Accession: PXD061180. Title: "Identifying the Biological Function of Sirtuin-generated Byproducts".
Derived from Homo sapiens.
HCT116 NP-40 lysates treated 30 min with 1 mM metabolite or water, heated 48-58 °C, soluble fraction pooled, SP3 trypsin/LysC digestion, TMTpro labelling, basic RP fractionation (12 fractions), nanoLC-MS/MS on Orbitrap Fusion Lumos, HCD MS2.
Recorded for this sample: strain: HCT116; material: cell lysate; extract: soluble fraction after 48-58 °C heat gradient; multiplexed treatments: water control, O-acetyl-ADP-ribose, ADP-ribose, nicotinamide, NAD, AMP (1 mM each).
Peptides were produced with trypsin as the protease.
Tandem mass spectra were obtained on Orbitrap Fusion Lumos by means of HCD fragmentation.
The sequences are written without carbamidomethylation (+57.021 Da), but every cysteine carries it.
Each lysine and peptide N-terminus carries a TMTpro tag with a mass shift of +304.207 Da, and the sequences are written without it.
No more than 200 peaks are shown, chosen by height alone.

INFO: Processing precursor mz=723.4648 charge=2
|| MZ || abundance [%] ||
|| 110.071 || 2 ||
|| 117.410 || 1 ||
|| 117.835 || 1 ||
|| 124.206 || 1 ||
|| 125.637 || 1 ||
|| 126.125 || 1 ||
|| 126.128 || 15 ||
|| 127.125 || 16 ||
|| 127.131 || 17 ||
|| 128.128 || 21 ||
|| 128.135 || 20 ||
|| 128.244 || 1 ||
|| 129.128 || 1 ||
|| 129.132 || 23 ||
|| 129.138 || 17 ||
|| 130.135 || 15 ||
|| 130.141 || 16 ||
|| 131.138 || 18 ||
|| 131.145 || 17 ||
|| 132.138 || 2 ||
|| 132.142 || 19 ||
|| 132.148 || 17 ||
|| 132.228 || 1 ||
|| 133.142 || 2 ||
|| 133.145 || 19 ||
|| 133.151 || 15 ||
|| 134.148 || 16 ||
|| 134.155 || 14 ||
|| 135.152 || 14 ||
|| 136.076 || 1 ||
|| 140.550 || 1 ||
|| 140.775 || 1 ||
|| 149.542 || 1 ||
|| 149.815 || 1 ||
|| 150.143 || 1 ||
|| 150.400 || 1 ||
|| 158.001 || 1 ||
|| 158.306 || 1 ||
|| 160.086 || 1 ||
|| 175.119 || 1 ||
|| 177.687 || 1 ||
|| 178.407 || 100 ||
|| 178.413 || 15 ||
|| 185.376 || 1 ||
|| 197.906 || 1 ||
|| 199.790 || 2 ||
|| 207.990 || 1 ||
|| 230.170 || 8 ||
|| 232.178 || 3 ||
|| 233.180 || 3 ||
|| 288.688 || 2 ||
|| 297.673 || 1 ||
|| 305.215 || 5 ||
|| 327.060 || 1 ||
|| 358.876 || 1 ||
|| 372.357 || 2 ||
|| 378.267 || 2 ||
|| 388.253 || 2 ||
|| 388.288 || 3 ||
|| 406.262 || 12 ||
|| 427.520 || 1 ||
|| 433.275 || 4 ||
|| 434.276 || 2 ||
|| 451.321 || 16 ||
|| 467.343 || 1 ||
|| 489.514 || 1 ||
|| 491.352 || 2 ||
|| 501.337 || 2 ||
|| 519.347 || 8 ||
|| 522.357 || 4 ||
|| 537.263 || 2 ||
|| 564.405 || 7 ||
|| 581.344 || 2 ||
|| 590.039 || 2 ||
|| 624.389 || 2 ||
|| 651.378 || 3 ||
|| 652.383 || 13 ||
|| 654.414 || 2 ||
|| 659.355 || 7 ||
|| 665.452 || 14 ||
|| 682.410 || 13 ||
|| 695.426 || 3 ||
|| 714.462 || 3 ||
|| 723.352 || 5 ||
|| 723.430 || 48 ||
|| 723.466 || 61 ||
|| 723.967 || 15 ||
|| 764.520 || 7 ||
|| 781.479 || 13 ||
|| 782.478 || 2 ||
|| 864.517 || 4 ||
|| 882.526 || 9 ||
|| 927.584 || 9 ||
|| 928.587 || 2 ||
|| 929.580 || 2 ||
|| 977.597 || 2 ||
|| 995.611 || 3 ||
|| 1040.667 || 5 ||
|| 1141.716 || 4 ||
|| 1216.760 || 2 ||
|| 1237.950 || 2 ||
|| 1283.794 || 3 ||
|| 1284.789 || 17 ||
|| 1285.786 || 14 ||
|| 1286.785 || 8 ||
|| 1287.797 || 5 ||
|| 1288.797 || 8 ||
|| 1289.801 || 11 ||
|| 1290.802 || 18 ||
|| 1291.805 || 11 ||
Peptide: TIYVTLK
Confidence: confident, 99%
Chemical formula: C56[13C]14H118N10[15N]4O17
Theoretical neutral mass: 1444.9150 Da
Bond coverage: 6 of 6
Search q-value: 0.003
Organism: Homo sapiens
Residues the ladder does not order: none
Peak labels: 723.47 precursor(2+) | 129.13 tag reporter | 128.13 tag reporter | 128.14 tag reporter | 132.14 tag reporter | 133.15 tag reporter | 131.14 tag reporter | 131.15 tag reporter | 132.15 tag reporter | 129.14 tag reporter | 127.13 tag reporter | 127.13 tag reporter | 451.32 y1 | 130.14 tag reporter | 134.15 tag reporter | 130.14 tag reporter | 133.15 tag reporter | 723.97 precursor(2+) 13C | 126.13 tag reporter | 665.45 y3 | 135.15 tag reporter | 134.16 tag reporter | 781.48 b4 | 682.41 b3 | 406.26 b1 | 927.58 y5 | 882.53 b5 | 519.35 b2 | 564.41 y2 | 764.52 y4 | 1040.67 y6 | 305.22 whole tag | 864.52 b5-H2O | 995.61 b6 | 714.46 precursor-H2O(2+) | 928.59 y5 13C | 654.41 a3 | 501.34 b2-H2O | 782.48 b4 13C | 378.27 a1 | 977.60 b6-H2O | 132.14 tag reporter | 491.35 a2 | 133.14 tag reporter | 129.13 tag reporter | 126.13 tag reporter | 136.08 immonium Y